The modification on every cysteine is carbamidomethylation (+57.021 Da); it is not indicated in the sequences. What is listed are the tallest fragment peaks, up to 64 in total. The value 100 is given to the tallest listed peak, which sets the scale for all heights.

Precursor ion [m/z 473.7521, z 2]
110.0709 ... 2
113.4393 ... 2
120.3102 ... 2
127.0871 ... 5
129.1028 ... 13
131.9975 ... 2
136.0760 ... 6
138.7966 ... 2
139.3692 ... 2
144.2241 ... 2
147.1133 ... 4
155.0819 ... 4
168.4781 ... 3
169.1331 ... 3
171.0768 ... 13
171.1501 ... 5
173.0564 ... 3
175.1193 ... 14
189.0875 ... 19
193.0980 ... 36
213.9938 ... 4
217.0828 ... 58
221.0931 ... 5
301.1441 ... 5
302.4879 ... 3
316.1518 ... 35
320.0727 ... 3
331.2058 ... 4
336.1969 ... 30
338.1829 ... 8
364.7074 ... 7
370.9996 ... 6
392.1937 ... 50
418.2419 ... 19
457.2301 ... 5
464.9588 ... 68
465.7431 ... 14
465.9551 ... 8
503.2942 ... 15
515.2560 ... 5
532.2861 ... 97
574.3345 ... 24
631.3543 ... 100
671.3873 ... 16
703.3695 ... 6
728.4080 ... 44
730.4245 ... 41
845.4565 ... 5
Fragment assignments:
mz,ion
175.12,y1+ +R
418.24,y4+ +SVG
532.29,y5+ +N
631.35,y6+ +V
730.42,y7+ +V
845.46,y8+ +D
217.08,b2+ +TD
316.15,b3+ +V
515.26,y5-NH3+
189.09,a2+
Peptide: TDVVNSVGR
ID confidence: 0.99
Error: +1.8 ppm | Intensity explained: 47% | Backbone bonds with an ion: 6 of 8 | Protein match: Ankyrin repeat and MYND domain-containing protein 2 (ANKMY2, Q8IV38) | Position in protein: 106-114 | Taxon: Homo sapiens | Observed mass: 945.490 Da | Stretches of unproven order: S6-G8

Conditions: The sample originates from Homo sapiens. The fragments were produced by HCD.